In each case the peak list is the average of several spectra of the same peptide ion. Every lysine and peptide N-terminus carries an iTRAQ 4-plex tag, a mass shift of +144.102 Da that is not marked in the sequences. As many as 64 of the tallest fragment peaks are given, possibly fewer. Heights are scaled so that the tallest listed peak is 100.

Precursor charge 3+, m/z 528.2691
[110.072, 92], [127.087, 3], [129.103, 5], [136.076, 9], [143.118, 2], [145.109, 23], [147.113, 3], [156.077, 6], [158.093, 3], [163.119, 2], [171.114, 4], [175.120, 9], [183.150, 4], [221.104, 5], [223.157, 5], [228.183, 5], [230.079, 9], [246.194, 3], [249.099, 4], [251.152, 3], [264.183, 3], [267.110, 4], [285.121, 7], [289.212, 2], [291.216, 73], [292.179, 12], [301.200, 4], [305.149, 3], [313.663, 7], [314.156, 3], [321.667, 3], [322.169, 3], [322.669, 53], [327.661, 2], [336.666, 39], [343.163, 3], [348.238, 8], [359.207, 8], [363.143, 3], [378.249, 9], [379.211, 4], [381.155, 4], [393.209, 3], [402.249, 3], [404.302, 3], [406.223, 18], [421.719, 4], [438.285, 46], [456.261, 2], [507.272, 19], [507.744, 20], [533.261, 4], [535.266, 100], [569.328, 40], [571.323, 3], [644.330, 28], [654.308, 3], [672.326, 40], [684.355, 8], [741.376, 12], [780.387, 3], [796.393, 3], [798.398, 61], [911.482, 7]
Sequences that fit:
#1 FNEHIGGDMFK, almost certain, 99%
Modifications: only the fixed ones | Calculated monoisotopic mass: 1581.7853 Da | Explained intensity: 79% | Bonds covered: 10 of 10 | Stretches of unproven order: none
Interpreted peaks:
m/z 110.072: Imm-H
m/z 143.118: IG-CO internal
m/z 145.109: cleaved tag
m/z 171.114: IG internal
m/z 223.157: HI-CO internal
m/z 230.079: GGD internal
m/z 249.099: EH-H2O internal
m/z 251.152: HI internal
m/z 264.183: a1
m/z 267.110: EH internal
m/z 291.216: y1
m/z 292.179: b1
m/z 327.661: b4-H2O++
m/z 336.666: b4++
m/z 343.163: IGGD internal
m/z 363.143: NEH-H2O internal
m/z 381.155: NEH internal
m/z 393.209: b5++
m/z 406.223: b2
m/z 421.719: b6++
m/z 438.285: y2
m/z 507.272: a3
m/z 507.744: b8++
m/z 535.266: b3
m/z 569.328: y3
m/z 644.330: a4
m/z 654.308: b4-H2O
m/z 672.326: b4
m/z 684.355: y4
m/z 741.376: y5
m/z 780.387: y6-H2O
m/z 798.398: y6
m/z 911.482: y7

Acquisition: The material is from Plasmodium falciparum. Fragmentation: HCD.